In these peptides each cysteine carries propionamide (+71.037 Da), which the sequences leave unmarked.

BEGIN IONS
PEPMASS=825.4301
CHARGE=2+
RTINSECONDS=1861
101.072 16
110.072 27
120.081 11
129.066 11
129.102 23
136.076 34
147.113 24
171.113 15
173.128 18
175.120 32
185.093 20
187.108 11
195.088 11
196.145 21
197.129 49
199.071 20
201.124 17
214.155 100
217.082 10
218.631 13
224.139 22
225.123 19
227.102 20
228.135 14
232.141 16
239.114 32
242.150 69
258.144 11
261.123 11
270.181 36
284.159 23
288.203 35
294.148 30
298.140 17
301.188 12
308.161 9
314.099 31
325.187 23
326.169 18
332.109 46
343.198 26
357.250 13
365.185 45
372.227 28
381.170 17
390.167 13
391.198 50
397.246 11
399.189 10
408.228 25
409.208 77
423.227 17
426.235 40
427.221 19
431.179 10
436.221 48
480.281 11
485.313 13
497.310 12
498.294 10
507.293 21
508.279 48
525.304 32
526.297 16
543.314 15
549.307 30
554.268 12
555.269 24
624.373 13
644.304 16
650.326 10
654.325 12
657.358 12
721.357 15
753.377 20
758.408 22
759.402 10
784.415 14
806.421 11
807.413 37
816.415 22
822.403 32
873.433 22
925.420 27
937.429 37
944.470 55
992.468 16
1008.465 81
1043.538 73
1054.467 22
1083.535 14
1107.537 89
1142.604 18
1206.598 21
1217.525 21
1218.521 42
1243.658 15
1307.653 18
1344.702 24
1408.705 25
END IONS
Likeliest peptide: QLTTVVADTGDIAAM(+15.99)K
ID confidence: 65%
Alternatives: QITTVVADTGDIAAM(+15.99)K, 30%
The I/L forms fit the peaks equally well.
Measured neutral mass: 1648.846 Da
Explained peaks for the leading candidate:
a1 101.07
y1-H2O 129.10
y1 147.11
a2 214.16
b2-H2O 224.14
b2-NH3 225.12
b2 242.15
VVA internal 270.18
y2 294.15
y3-CH4SO 301.19
b3-H2O 325.19
b3-NH3 326.17
b3 343.20
y3 365.19
y4-CH4SO 372.23
b4-H2O 426.24
b4-NH3 427.22
y4 436.22
b5-H2O 525.30
b5 543.31
y5 549.31
y11^2 554.27
b6-H2O 624.37
y13^2 654.33
y7-CH4SO 657.36
y7 721.36
y8-CH4SO 758.41
precursor-H2O^2 816.42
y8 822.40
y9-CH4SO 873.43
y9 937.43
y10-CH4SO 944.47
y10 1008.47
y11-CH4SO 1043.54
b11-H2O 1083.54
y11 1107.54
y12-CH4SO 1142.60
y12 1206.60
y13-CH4SO 1243.66
y13 1307.65
y14-CH4SO 1344.70
y14 1408.71

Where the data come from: Enzyme used for proteolysis: trypsin. Spectrometer: Q Exactive.